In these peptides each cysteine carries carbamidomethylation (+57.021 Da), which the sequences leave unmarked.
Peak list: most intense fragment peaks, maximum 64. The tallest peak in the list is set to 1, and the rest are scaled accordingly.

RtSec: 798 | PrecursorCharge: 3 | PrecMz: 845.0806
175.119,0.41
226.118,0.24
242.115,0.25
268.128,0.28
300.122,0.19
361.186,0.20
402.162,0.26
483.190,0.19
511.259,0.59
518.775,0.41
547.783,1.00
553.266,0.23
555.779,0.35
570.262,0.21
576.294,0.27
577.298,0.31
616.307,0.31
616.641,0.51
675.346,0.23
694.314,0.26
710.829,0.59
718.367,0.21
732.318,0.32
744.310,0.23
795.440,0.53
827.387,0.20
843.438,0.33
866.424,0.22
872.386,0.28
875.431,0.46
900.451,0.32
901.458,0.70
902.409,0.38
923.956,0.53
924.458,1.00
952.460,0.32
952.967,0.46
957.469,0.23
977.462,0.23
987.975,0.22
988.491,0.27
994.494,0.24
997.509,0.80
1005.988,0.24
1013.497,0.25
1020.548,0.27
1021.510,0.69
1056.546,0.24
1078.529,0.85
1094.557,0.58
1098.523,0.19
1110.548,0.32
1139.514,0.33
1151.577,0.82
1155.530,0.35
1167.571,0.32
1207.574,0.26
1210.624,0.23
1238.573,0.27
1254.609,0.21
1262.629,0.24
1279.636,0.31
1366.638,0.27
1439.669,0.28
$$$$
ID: none found

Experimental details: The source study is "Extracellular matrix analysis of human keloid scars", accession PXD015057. Organism of origin: Homo sapiens. Sample conditions: material: dermis (de-epithelialized skin); extract: 0.5 M sodium chloride (loosely bound ECM fraction). Proteolytic enzyme: trypsin. What were the spectra measured on? Q Exactive.